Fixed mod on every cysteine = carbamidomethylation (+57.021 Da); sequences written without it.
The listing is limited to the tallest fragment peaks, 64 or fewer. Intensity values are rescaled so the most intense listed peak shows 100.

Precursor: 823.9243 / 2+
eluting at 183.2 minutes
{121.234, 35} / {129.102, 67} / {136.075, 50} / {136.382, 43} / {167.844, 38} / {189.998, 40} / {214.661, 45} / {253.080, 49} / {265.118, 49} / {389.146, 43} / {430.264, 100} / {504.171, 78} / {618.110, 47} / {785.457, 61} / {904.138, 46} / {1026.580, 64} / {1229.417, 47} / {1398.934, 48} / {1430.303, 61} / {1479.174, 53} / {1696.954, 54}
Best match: EYNDVIQIQNPSVK (prob. 60%)
Peaks accounted for: y4 (430.264) | b4-H2O (504.171) | y1-H2O (129.102) | y9 (1026.580) | y7 (785.457) | immonium Y (136.075) | a2 (265.118) | b3-H2O (389.146)

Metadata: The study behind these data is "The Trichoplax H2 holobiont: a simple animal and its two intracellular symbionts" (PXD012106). The sample is from Trichoplax sp. H2. The sample: material: whole animals. Protease: trypsin. The instrument in this experiment was Q Exactive; ions were fragmented by HCD.